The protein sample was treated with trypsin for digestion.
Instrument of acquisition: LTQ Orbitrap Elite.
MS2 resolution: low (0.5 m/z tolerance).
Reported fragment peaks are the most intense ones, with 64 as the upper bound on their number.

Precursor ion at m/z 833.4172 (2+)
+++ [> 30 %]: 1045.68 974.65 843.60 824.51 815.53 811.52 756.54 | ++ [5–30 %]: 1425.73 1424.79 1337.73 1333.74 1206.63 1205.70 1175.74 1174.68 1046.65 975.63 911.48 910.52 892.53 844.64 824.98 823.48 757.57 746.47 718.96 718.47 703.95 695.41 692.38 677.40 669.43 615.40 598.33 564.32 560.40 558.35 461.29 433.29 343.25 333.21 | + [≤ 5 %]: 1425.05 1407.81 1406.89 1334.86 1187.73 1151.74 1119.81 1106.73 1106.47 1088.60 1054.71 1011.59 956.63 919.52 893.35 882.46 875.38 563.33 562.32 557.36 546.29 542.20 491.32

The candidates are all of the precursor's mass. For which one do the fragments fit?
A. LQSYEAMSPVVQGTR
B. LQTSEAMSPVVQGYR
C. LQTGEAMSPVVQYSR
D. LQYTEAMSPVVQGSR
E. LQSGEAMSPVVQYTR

Candidate A.

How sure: confident, 99%
Peaks accounted for: y3 at 333.21 | y4 at 461.29 | y5 at 560.40 | y12²⁺ at 669.43 | b6 at 692.38 | y13-H2O²⁺ at 703.95 | y7 at 756.54 | y7 13C at 757.57 | b7 at 823.48 | precursor-H2O²⁺ at 824.51 | y8 at 843.60 | y8 13C at 844.64 | a8 at 882.46 | b8-H2O at 892.53 | b8-H2O 13C at 893.35 | b8 at 910.52 | b8 13C at 911.48 | y9-H2O at 956.63 | y9 at 974.65 | y9 13C at 975.63 | y10 at 1045.68 | y10 13C at 1046.65 | b10-H2O at 1088.60 | b10 at 1106.73 | y11 at 1174.68 | y11 13C at 1175.74 | b11-H2O at 1187.73 | b11 at 1205.70 | b11 13C at 1206.63 | b12 at 1333.74 | b12 13C at 1334.86 | y12 at 1337.73 | y13-H2O at 1406.89 | y13-NH3 at 1407.81 | y13 at 1424.79